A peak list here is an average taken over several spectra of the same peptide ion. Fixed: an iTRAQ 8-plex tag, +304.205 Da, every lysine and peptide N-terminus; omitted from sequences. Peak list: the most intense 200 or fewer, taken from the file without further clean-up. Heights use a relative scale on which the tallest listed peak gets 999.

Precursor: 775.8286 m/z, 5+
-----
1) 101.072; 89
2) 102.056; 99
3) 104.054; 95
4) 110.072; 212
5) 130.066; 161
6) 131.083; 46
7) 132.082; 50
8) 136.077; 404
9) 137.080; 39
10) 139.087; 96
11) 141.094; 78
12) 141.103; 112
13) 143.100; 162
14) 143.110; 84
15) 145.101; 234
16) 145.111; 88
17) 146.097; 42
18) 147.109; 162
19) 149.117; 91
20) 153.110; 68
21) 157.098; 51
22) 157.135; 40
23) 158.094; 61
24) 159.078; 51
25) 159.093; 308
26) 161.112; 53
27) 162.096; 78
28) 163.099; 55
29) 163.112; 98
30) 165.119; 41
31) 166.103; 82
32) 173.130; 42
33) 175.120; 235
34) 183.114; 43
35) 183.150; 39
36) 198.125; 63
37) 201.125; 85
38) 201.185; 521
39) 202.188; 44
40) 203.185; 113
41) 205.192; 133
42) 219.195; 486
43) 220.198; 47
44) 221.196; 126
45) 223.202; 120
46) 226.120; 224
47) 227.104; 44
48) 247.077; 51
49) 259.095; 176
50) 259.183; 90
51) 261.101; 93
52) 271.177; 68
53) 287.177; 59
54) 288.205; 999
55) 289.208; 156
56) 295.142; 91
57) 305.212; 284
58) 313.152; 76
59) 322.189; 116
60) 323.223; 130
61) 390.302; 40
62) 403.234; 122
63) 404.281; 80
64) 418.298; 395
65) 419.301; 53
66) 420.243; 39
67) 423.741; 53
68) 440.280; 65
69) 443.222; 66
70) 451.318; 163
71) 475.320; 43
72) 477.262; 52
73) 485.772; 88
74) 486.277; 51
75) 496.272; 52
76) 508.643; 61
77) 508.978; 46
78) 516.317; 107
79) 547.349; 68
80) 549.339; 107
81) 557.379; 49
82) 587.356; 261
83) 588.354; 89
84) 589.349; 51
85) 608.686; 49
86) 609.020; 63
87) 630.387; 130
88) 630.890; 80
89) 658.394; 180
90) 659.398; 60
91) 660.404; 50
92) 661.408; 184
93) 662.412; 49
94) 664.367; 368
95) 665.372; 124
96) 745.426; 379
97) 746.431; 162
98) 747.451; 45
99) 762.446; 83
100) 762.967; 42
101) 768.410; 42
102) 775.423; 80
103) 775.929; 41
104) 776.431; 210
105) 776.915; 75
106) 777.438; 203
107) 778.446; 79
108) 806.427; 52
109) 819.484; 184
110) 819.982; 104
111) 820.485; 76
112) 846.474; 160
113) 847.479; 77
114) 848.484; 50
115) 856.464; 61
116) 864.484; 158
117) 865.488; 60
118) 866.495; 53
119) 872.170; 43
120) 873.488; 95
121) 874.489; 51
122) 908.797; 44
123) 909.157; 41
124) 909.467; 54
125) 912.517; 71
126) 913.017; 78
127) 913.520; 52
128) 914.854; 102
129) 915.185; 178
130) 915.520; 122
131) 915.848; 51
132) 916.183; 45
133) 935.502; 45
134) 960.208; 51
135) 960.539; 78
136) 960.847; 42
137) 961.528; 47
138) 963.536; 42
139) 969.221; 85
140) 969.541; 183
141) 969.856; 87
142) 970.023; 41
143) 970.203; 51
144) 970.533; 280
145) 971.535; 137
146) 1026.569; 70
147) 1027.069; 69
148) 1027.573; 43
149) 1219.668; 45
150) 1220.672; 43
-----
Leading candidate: LMDLSINKNWIDKEEYPQSAAIDLR [very high]
PTMs: only the fixed ones | Elemental formula: C152[13C]21H280N43[15N]3O51S | Calculated monoisotopic mass: 3874.1067 Da | Intensity explained: 56% | Residues whose order the peaks leave open: L4-S5, I6-N9, K13-E15
What each peak is: y2 (288.205) | immonium Y (136.077) | b1 (418.298) | y7 (745.426) | b3 (664.367) | immonium W (159.093) | cleaved tag (305.212) | y9 (970.533) | y5 (587.356) | y1 (175.120) | int(PQ) (226.120) | b9++ (819.484) | precursor++++ (969.541) | y6 (658.394) | b15+++ isotope (915.185) | int(EE) (259.095) | y7 isotope (746.431) | b5-H2O (846.474) | b5 (864.484) | y2 isotope (289.208) | y9 isotope (971.535) | b3 isotope (665.372) | y3 (403.234) | b15+++ 2nd isotope (915.520) | b2 (549.339) | y4 (516.317) | b9++ isotope (819.982) | b15+++ (914.854) | immonium E (102.056) | immonium M (104.054) | y8 (873.488) | int(PQS-H2O) (295.142) | immonium Q (101.072) | y5 isotope (588.354) | y9++ (485.772) | b16+++ (969.221) | int(LS) (201.125) | b10++ isotope (913.017) | int(NKNW) (847.479) | b9++ 2nd isotope (820.485) | int(PQS) (313.152) | b10++ (912.517) | b12++ (1026.569) | b12++ isotope (1027.069) | y2-NH3 (271.177) | int(NK) (547.349) | int(PQ-CO) (198.125) | y1-NH3 (158.094) | y8-NH3 (856.464) | y6 isotope (659.398) | b5 isotope (865.488) | b5 2nd isotope (866.495) | b1 isotope (419.301) | b10++ 2nd isotope (913.520) | int(DKEE) (806.427) | y9-NH3++ (477.262) | b15+++ 3rd isotope (915.848) | int(MD) (247.077) | y9++ isotope (486.277) | y8 isotope (874.489) | y5 2nd isotope (589.349) | int(SA) (159.078) | y6 2nd isotope (660.404) | int(NKNW) isotope (848.484) | int(SA-CO) (131.083) | b12++ 2nd isotope (1027.573) | int(LS-H2O) (183.114) | int(LS-CO) (173.130) | y14++ (970.023) | a1 (390.302) | immonium Y isotope (137.080)

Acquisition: Species: Escherichia coli. Fragmented using HCD.